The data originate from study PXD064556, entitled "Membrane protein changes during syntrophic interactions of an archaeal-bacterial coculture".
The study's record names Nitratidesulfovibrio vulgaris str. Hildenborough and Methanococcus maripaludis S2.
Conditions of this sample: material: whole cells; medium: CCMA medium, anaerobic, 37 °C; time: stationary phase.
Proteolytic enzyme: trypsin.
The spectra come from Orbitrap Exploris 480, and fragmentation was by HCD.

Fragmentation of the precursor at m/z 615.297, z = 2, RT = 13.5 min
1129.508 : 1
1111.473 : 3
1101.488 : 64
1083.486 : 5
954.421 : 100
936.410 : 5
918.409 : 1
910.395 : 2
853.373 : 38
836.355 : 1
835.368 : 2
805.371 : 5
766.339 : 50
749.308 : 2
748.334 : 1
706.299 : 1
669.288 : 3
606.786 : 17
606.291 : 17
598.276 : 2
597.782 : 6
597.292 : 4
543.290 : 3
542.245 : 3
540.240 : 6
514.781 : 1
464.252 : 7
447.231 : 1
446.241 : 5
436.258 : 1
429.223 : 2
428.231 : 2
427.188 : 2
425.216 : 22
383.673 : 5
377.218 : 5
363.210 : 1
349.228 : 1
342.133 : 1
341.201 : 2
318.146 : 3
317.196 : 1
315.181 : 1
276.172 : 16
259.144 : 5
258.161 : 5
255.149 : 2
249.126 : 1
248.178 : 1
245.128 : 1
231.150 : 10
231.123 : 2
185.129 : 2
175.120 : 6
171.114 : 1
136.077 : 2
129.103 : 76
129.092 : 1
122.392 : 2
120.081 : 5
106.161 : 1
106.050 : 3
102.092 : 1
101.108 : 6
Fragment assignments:
y1 175.120
y3 425.216
y4 540.240
y5 669.288
y6 766.339
y6++ 383.673
y7 853.373
y7++ 427.188
y8 954.421
y9 1101.488
b2 276.172
b3 377.218
b4 464.252
b7 805.371
y2-NH3 245.128
y6-H2O 748.334
y6-NH3 749.308
y7-H2O 835.368
y8-H2O 936.410
y9-H2O 1083.486
y9-H2O++ 542.245
b2-H2O 258.161
b2-NH3 259.144
b4-H2O 446.241
b4-NH3 447.231
b5-H2O 543.290
a1 101.108
a2 248.178
a3 349.228
a4 436.258
prec-H2O++ 606.291
prec-NH3++ 606.786
internal-FT 249.126
internal-PED 342.133
F immonium 120.081
Y immonium 136.077
Putative peptide: KFTSPEDYSR
Probability: 0.99
Elemental formula: C54H80N14O19
Monoisotopic mass: 1228.5724 Da
Matched intensity: 75%
Backbone bonds with an ion: 8 of 9
Organism: Nitratidesulfovibrio vulgaris
Measured neutral mass: 1228.579 Da